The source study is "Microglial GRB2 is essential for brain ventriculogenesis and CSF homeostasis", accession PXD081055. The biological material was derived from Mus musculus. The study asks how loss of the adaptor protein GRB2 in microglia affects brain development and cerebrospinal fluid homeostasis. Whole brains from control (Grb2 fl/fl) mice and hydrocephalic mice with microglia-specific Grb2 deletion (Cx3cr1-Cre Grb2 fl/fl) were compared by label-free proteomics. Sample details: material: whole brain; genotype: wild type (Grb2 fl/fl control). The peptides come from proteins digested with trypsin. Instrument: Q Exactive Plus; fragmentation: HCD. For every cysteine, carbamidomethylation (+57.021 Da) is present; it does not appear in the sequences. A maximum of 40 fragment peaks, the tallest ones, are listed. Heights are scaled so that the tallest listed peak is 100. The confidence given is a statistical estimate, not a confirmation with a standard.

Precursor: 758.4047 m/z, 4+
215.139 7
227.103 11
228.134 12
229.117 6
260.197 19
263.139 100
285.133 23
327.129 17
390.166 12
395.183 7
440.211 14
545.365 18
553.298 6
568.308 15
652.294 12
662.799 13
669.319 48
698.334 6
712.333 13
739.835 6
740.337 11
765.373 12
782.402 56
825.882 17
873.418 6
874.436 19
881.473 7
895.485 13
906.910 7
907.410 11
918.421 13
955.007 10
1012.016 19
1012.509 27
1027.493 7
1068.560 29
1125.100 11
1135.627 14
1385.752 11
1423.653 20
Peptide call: DVKPDNILLDEQGHAHLTDFNIATIIK 90%
Mods: none
Elemental formula: C135H216N36O43
Error: +2.5 ppm
Backbone bonds with an ion: 7 of 26
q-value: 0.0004
Organism: Mus musculus
Precursor neutral mass: 3029.590 Da
Fragment matches:
- 260.197: y2
- 545.365: y5
- 1135.627: y10
- 1012.016: y18^2+
- 1068.560: y19^2+
- 1125.100: y20^2+
- 669.319: b6
- 782.402: b7
- 895.485: b8
- 881.473: y16-17^2+
- 652.294: b6-17
- 765.373: b7-17
- 553.298: b10-18^2+
- 215.139: internal LT
- 228.134: internal NI
- 229.117: internal LD
- 327.129: internal PDN
- 440.211: internal PDNI